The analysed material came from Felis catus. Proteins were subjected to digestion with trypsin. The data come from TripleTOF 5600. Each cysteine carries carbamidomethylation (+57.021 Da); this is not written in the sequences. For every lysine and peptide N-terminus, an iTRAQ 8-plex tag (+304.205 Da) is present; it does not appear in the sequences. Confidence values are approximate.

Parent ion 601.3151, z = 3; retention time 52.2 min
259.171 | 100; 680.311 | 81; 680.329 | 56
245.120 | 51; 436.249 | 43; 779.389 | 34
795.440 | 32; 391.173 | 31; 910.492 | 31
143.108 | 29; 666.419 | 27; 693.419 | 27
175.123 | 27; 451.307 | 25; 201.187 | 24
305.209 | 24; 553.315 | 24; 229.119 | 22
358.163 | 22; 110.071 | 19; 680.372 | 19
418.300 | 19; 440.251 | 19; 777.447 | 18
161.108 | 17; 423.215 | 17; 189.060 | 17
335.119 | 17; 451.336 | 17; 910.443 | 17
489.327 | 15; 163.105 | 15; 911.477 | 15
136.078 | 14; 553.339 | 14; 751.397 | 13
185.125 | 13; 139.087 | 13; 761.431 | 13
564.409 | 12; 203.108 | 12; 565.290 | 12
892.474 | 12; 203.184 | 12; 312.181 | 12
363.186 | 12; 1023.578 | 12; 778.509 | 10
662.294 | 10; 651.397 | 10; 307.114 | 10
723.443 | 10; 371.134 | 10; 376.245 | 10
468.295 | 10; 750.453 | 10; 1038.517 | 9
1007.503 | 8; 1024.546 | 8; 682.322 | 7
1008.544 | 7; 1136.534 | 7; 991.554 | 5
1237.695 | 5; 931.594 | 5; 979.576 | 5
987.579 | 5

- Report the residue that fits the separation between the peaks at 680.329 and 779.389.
  The two peaks differ by 99.060; this matches valine (V), residue mass 99.068.

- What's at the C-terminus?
  Residue: arginine (R).

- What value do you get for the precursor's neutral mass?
  1800.923 Da. Working: subtract the proton mass 1.00728 from the m/z, then multiply by 3.

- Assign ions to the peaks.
  312.181,y2 +HR
553.315,y4 +LQ
795.440,y6 +EL
910.492,y7 +D
1023.578,y8 +L
436.249,b1 +M
565.290,b2 +E
680.329,b3 +D
779.389,b4 +V
892.474,b5 +L
1007.503,b6 +D
1136.534,b7 +E
423.215,y3-NH3
777.447,y6-H2O
751.397,a4
358.163,int(LDE)
110.071,imm(H)

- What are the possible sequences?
  1. MEDVLDELLQHR, confident, 99%